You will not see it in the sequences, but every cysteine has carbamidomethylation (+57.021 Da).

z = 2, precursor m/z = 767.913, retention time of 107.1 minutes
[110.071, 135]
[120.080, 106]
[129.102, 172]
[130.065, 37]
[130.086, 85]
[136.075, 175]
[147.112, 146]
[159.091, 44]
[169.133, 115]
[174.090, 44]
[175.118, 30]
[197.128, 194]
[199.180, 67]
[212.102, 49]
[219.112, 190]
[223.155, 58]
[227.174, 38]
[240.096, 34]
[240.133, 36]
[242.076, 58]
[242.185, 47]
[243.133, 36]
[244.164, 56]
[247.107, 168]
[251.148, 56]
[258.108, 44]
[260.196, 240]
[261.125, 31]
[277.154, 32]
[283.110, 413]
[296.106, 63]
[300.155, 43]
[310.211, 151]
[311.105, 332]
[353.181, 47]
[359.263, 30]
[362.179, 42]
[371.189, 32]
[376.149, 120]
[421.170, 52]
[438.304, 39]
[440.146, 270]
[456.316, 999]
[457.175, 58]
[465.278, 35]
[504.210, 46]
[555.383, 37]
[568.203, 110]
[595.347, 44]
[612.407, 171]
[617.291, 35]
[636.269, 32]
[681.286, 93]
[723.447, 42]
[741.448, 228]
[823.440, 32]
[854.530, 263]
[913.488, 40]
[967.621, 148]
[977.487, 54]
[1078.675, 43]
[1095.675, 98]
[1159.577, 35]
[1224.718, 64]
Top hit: M(ox)YEQLIEGVPVLK
Estimated probability: 99%
PTMs: oxidation on M1; Formula: C70H115N15O21S; Theoretical neutral mass: 1533.8113 Da; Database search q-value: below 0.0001; Measured neutral mass: 1533.811 Da
Ion assignments: 456.316 y4; 283.110 a2; 311.105 b2; 440.146 b3; 854.530 y8; 260.196 y2; 741.448 y7; 197.128 internal-VP; 136.075 imm(Y); 129.102 y1-H2O; 612.407 y6; 247.107 b2-CH4SO; 310.211 internal-PVL; 967.621 y9; 147.112 y1; 376.149 b3-CH4SO; 169.133 internal-VP-CO; 568.203 b4; 1095.675 y10; 681.286 b5; 130.086 y1-NH3; 199.180 internal-LI-CO; 1224.718 y11; 421.170 internal-YEQ; 353.181 internal-EQL-H2O; 242.185 y2-H2O; 504.210 b4-CH4SO; 258.108 internal-EQ; 300.155 internal-IEG; 438.304 y4-H2O; 227.174 internal-LI; 555.383 y5; 243.133 internal-IE; 617.291 b5-CH4SO; 240.096 internal-EQ-H2O; 371.189 internal-EQL; 359.263 y3

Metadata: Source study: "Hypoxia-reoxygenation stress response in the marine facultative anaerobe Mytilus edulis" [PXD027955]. The material is from Mytilus edulis. Sample conditions: material: digestive gland mitochondria; extract: phosphoprotein enrichment; treatment: normoxic control. Cleavage enzyme: trypsin. For these measurements the instrument was Q Exactive.